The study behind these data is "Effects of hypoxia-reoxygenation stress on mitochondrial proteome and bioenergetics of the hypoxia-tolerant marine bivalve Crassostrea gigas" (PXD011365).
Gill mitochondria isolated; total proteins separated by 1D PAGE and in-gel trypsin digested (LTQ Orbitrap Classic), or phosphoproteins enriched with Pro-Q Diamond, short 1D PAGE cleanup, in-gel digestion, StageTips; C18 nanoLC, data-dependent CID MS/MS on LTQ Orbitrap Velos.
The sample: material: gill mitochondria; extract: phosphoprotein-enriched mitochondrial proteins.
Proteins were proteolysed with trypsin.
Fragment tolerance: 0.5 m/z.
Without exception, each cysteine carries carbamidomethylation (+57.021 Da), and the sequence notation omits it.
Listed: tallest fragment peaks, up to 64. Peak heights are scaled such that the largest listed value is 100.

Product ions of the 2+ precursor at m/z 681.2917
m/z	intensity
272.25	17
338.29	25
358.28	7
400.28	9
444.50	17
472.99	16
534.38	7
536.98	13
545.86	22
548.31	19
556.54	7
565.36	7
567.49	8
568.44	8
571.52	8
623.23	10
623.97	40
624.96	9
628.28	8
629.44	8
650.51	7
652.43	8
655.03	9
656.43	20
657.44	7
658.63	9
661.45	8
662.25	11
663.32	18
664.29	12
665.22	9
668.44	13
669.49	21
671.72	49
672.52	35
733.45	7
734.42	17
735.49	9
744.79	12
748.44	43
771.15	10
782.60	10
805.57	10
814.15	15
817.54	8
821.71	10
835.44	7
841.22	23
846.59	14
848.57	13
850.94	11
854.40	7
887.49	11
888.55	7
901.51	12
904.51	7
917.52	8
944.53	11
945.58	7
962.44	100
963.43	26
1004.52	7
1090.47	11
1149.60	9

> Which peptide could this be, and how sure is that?
1) DGVQPMWEDER: 0.99

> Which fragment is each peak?
y4 548.31; y5 734.42; y7 962.44; y8 1090.47; y8++ 545.86; y10++ 623.97; b3 272.25; b4 400.28; b6 628.28; y5 M+1 735.49; y7 M+1 963.43

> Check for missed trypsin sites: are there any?
No missed cleavages.

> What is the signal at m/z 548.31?
You are looking at y4 at m/z 548.31, which corresponds to the last 4 residues (EDER), charge 1+.

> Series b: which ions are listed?
b3, b4 and b6.